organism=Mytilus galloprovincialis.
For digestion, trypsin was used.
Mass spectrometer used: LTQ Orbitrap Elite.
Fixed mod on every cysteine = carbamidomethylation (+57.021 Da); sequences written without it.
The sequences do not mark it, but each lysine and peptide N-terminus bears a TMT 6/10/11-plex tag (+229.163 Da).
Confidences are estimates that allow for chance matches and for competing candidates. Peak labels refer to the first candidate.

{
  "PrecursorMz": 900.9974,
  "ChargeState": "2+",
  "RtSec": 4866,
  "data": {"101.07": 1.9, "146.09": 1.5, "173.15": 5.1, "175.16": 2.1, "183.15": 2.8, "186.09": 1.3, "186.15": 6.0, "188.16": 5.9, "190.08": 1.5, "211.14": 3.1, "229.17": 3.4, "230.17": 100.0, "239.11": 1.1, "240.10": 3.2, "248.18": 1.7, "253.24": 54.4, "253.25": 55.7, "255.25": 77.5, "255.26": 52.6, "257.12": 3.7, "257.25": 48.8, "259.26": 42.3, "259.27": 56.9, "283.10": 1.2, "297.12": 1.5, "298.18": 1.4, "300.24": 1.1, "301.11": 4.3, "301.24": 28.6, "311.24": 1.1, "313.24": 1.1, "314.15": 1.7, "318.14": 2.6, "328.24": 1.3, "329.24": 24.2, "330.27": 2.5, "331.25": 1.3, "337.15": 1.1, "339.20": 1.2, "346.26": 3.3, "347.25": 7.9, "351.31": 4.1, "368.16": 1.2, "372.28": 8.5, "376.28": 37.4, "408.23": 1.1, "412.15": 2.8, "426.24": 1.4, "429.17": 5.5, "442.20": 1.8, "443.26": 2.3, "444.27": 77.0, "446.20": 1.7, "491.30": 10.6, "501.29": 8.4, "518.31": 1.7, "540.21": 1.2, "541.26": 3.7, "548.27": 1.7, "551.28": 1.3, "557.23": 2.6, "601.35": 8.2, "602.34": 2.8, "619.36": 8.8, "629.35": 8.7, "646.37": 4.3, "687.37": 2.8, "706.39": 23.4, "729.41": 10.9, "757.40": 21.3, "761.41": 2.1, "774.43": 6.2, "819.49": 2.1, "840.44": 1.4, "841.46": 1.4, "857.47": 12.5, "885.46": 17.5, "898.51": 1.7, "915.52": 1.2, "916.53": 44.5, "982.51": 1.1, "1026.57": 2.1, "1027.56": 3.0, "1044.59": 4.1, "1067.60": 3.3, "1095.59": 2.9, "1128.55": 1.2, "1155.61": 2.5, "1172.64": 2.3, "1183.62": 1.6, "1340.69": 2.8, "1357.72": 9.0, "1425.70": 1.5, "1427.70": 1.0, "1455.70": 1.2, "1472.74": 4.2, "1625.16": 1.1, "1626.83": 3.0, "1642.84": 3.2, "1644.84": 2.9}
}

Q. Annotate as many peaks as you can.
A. 376.28 y1; 491.30 y2; 619.36 y3; 706.39 y4; 916.53 y6; 1044.59 y7; 1172.64 y8; 1357.72 y10; 329.24 b1; 444.27 b2; 501.29 b3; 629.35 b4; 757.40 b5; 885.46 b6; 982.51 b7; 601.35 y3-H2O; 602.34 y3-NH3; 898.51 y6-H2O; 1026.57 y7-H2O; 1027.56 y7-NH3; 1155.61 y8-NH3; 1340.69 y10-NH3; 301.24 a1; 729.41 a5; 857.47 a6; 298.18 int PLS; 301.11 int N[Deamidated]GQ; 314.15 int GQQ; 339.20 int QPL; 426.24 int QPLS; 429.17 int N[Deamidated]GQQ; 442.20 int GQQQ; 541.26 int PLSQD; 101.07 Q immonium; 230.17 tag ion

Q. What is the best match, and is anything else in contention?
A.
1. VN[Deamidated]GQQQPLSQDK (99%)

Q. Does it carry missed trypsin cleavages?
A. No site was missed.

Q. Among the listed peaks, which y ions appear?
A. y1, y2, y3, y4, y6, y7, y8 and y10.

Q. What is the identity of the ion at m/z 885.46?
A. m/z 885.46 is identified as b6, representing the first 6 residues (VNGQQQ), charge 1+.